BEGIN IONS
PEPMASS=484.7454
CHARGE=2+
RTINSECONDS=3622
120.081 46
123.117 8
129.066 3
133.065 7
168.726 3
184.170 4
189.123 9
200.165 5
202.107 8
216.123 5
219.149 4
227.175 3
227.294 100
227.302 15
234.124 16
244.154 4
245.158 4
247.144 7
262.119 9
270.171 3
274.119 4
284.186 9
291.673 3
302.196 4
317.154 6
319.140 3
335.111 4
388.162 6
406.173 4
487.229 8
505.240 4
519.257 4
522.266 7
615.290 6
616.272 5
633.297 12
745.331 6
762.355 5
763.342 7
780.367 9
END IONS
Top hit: NFGSVQFVA
Confidence: secure, 99%
Other candidates: nothing close
Elemental formula: C45H65N11O13
Explained intensity: 39%
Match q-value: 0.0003
Organism: Homo sapiens
Precursor neutral mass: 967.476 Da
Termini: one end was not made by the enzyme
Order not fixed by the main ion series: N1-F2, V8-A9
Fragment annotation:
120.081	imm F
234.124	a2
633.297	b6
262.119	b2
189.123	y2
780.367	b7
487.229	b5-H2O
763.342	b7-NH3
388.162	b4-H2O
615.290	b6-H2O
616.272	b6-NH3
762.355	b7-H2O
505.240	b5
406.173	b4
319.140	b3

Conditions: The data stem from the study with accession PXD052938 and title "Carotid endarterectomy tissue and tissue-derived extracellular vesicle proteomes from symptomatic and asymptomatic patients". The analysed material came from Homo sapiens. Carotid endarterectomy specimens from symptomatic and asymptomatic patients were dissected into the maximally diseased plaque zone and adjacent marginal zones. Extracellular vesicles were isolated from each region and profiled by label-free proteomics alongside a subset of intact tissues. The aim is to see how the plaque vesicle proteome differs by symptom status and tissue region. Tissue was pulverised and extracted in RIPA buffer. EVs were isolated by collagenase digestion, size exclusion chromatography and density gradient ultracentrifugation. Digestion used the PreOmics iST kit (Lys-C/trypsin). Label-free LC-MS/MS was run on an Orbitrap Exploris 480. Protease used: trypsin. Instrument and fragmentation method: Orbitrap Exploris 480, HCD.